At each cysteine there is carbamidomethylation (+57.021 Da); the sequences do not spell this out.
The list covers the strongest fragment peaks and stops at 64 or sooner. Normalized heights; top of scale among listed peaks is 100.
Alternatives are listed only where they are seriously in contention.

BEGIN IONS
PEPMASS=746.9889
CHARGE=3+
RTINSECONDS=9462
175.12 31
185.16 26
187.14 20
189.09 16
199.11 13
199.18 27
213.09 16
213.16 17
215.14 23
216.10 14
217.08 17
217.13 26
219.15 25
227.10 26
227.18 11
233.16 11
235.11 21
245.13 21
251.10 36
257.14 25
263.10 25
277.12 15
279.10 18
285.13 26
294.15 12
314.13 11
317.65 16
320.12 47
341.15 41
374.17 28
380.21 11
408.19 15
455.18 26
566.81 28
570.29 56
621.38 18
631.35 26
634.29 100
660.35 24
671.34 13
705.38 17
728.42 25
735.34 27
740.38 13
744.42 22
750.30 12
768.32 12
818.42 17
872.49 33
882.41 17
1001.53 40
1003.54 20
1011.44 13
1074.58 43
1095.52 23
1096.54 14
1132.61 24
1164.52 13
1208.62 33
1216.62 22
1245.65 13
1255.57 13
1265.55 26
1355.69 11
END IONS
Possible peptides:
- DTPENNPDTPFEFTPENM(ox)K: very high
Formula: C96H139N23O37S | Monoisotopic mass: 2237.9423 Da | Precursor error: +1.1 ppm | Share of listed intensity explained: 25% | Backbone bonds with an ion: 10 of 18 | Observed mass: 2237.945 Da | Residues the ladder does not order: D1-T2, E4-P7, D8-T9, P10-F11, P15-E16, M18-K19
Assigned peaks: 294.15 [y2]; 408.19 [y3]; 634.29 [y5]; 317.65 [y5++]; 735.34 [y6]; 882.41 [y7]; 1011.44 [y8]; 1255.57 [y10]; 217.08 [b2]; 314.13 [b3]; 768.32 [b7]; 277.12 [y2-NH3]; 570.29 [y5-CH4SO]; 671.34 [y6-CH4SO]; 750.30 [b7-H2O]; 189.09 [a2]

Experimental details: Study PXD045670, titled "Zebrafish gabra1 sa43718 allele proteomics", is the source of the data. The sample under study is from Danio rerio. Proteomics of whole brain homogenates from zebrafish larvae carrying the gabra1 sa43718 nonsense allele compared with wildtype siblings. Pools of nine brains per genotype with two biological replicates were analysed to find proteins with abnormal expression after loss of gabra1 function. Sample details: material: whole brain homogenate. Peptides were produced with trypsin as the protease. The peptides were measured on Q Exactive.